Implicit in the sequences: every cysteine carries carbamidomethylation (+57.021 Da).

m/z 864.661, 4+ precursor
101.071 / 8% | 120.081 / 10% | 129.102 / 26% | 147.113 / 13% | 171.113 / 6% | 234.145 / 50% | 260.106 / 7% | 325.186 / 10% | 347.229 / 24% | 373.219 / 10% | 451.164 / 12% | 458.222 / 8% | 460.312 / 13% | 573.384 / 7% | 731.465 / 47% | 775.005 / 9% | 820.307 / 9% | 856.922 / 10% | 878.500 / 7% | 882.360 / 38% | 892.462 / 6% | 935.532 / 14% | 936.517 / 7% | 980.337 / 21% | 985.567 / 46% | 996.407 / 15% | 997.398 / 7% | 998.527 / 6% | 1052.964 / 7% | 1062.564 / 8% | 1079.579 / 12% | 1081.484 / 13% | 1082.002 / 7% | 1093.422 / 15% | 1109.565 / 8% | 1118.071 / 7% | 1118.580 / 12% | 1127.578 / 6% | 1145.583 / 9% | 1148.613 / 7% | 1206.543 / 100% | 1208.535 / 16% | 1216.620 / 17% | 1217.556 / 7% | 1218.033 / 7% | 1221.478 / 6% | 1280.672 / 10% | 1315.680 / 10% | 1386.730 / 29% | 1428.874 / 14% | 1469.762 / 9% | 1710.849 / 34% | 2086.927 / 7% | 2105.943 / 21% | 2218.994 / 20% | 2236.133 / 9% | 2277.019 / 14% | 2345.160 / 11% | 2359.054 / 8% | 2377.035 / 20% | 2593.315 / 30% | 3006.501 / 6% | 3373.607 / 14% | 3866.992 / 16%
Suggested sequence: KEAESCDCLQGFQLTHSLGGGTGSGM(ox)GTLLISK (60%); or KEAESCDCLQGFQLTHSLGGGTGSGM(ox)GTLLLSK (40%)
Neutral mass: 3454.615 Da
Interpreted peaks (top candidate): Q immonium at 101.071 | F immonium at 120.081 | y1-H2O at 129.102 | y1 at 147.113 | y2 at 234.145 | y3 at 347.229 | b4 at 458.222 | y4 at 460.312 | y7 at 731.465 | b7 at 820.307 | y8 at 878.500 | y9 at 935.532 | b8 at 980.337 | b18(2+) at 1052.964 | y11-NH3 at 1062.564 | y11 at 1079.579 | b19(2+) at 1081.484 | b9 at 1093.422 | y23-NH3(2+) at 1109.565 | y23(2+) at 1118.071 | y23(2+) iso1 at 1118.580 | b23-H2O(2+) at 1208.535 | b23(2+) at 1217.556 | b10 at 1221.478 | b18-H2O at 2086.927 | b20 at 2218.994 | y24-H2O at 2345.160 | b22-H2O at 2359.054 | b22 at 2377.035

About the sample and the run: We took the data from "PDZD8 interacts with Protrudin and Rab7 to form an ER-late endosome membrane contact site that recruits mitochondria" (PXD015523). Organism of origin: Homo sapiens. Conditions of this sample: strain: HCT116; material: cells; treatment: DSP crosslinking; extract: immunoprecipitation, on-bead tryptic digest. The peptides come from proteins digested with trypsin. MS instrument: Q Exactive Plus. Fragment peaks have been charge-reduced to 1+ wherever their charge could be determined.